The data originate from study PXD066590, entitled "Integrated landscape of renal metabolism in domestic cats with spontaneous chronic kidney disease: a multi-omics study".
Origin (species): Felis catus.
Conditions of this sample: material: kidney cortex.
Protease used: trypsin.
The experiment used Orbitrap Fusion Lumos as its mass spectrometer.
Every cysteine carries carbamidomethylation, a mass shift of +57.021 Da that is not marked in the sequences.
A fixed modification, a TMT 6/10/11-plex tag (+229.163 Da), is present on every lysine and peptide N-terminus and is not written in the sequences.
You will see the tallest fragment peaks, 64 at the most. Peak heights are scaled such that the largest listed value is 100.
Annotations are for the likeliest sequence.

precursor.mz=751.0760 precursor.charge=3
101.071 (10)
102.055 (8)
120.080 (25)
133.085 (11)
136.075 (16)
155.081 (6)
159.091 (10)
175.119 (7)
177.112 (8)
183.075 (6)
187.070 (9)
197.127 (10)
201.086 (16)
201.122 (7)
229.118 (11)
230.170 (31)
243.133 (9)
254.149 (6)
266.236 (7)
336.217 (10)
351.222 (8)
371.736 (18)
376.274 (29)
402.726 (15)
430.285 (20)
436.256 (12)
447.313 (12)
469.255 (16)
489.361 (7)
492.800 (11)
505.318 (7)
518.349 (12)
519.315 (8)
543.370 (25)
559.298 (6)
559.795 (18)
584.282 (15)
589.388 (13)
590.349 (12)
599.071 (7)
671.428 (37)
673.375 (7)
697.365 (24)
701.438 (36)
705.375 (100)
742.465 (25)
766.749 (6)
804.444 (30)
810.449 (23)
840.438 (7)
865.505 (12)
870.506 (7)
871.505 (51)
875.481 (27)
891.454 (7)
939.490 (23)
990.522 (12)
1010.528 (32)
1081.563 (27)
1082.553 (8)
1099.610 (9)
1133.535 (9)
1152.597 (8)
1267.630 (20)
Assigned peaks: y1+ +R (175.12); y3+ +FF (469.26); y4+ +D (584.28); y5+ +I (697.37); y6+ +L (810.45); y7+ +E (939.49); y8+ +A (1010.53); y9+ +A (1081.56); y10+ +A (1152.60); y11+ +D (1267.63); b2+ +TV (430.29); b3+ +I (543.37); b4+ +Q (671.43); b5+ +A (742.47); b6+ +E (871.51); b8+ +ID (1099.61); imm. Q (101.07); imm. E (102.06); imm. F (120.08); tag ion (230.17)
Call: TVIQAEIDAAAELIDFFR
Confidence: almost certain, 99%
Other possibilities: none in contention
Modifications: only the fixed ones
Elemental formula: C100[13C]4H164N23[15N]O31
Monoisotopic mass: 2250.2099 Da
Precursor error: -1.7 ppm
Bond coverage: 15 of 17
Protein match: Multifunctional fusion protein (ALDH4A1, A0ABI7YPM2)
Residues: 154-171